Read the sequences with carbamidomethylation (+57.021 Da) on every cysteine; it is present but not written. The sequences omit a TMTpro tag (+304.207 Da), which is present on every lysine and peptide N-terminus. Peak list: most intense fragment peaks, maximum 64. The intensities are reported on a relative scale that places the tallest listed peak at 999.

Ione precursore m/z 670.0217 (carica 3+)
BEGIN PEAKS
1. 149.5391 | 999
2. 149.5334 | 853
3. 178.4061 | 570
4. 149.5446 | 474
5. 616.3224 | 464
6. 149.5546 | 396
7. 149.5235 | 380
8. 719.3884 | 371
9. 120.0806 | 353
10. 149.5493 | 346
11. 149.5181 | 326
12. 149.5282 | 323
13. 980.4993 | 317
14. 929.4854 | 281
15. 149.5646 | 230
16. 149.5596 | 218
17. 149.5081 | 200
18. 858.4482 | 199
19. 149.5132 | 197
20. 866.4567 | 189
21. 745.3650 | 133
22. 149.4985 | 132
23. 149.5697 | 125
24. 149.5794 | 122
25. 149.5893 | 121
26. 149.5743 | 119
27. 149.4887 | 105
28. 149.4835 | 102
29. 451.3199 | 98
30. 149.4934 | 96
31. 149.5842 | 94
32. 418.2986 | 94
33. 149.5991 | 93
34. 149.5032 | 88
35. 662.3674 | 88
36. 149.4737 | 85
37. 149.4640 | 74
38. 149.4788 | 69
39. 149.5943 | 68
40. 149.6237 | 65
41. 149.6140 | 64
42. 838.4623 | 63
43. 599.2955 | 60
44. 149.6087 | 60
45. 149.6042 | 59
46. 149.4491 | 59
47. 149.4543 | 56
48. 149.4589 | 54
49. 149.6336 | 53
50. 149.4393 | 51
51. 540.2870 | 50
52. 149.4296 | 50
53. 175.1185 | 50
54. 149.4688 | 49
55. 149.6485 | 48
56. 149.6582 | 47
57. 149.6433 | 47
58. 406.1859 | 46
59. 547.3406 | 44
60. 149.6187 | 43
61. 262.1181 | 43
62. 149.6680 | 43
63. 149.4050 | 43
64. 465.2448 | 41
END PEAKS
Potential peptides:
1) LEDGFNVALEPLACR (confidence 0.99)
Mods: only the fixed ones
Molecular formula: C82[13C]7H143N21[15N]2O27S
Calculated monoisotopic mass: 2007.0420 Da
Error: +0.6 ppm
Intensity explained: 26%
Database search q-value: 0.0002
Neutral mass: 2007.043 Da
Annotation: 120.0806 imm F, 175.1185 y1, 406.1859 y3, 418.2986 b1, 465.2448 y8++, 547.3406 b2, 599.2955 y5-NH3, 616.3224 y5, 662.3674 b3, 719.3884 b4, 745.3650 y6, 838.4623 a5, 858.4482 y7, 866.4567 b5, 929.4854 y8, 980.4993 b6

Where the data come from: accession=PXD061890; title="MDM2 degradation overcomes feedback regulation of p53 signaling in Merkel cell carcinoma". Sample from Homo sapiens. The proteins underwent trypsin digestion. The instrument in this experiment was Orbitrap Fusion Lumos; ions were fragmented by HCD.